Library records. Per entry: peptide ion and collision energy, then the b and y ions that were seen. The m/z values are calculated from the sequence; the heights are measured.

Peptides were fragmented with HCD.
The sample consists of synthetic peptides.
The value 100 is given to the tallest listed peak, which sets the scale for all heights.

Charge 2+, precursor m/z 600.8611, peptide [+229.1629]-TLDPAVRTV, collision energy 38
219.13/4(y2) 331.22/9(b1)
375.24/2(y3) 444.30/6(b2)
491.80/6(b7^2+) 542.32/2(b8^2+)
559.33/99(b3) 642.39/100(y6)
656.38/1(b4) 727.42/11(b5)
757.42/1(y7) 826.49/3(b6)
870.50/1(y8)

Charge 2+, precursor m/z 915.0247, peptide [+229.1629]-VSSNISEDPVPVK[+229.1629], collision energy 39
329.24/24(b1) 376.28/49(y1)
416.27/14(b2) 475.34/4(y2)
503.30/10(b3) 572.40/100(y3)
617.35/31(b4) 671.47/4(y4)
730.43/14(b5) 768.52/24(y5)
817.46/8(b6) 883.55/2(y6)
946.50/6(b7) 1061.53/23(b8)
1099.62/1(y8) 1158.58/3(b9)
1257.65/3(b10)

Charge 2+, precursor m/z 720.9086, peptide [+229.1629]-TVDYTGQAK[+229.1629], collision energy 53
331.22/85(b1) 376.28/23(y1)
430.29/22(b2) 447.31/21(y2)
545.31/100(b3) 575.37/2(y3)
632.39/7(y4) 708.38/9(b4)
733.44/2(y5) 809.42/3(b5)
866.45/3(b6) 896.50/1(y6)

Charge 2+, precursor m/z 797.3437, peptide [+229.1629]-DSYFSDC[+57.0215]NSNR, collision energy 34
175.12/33(y1) 289.16/5(y2)
345.20/46(b1) 376.19/7(y3)
432.23/22(b2) 490.24/8(y4)
595.29/29(b3) 650.27/100(y5)
742.36/34(b4) 829.39/16(b5)
852.33/12(y7) 944.42/74(b6)
999.39/12(y8) 1104.45/7(b7)
1162.46/10(y9) 1218.49/5(b8)
1249.49/27(y10) 1419.57/6(b10)

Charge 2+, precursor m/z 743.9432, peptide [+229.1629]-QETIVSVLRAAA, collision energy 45
161.09/10(y2) 358.23/67(b1)
388.23/11(y4) 487.27/52(b2)
501.31/13(y5) 588.32/100(b3)
600.38/11(y6) 628.38/25(b9^2+)
687.41/11(y7) 701.40/91(b4)
786.48/23(y8) 800.47/57(b5)
887.50/59(b6) 899.57/13(y9)
986.57/9(b7) 1000.61/12(y10)
1129.66/15(y11)

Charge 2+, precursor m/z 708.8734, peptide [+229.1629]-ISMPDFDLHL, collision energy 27
269.16/100(y2) 343.25/24(b1)
382.24/40(y3) 430.29/5(b2)
497.27/4(y4) 561.33/26(b3)
643.33/96(b9^2+) 644.34/44(y5)
773.41/33(b5) 856.42/6(y7)
920.47/4(b6) 1035.50/75(b7)
1074.49/4(y9) 1148.59/85(b8)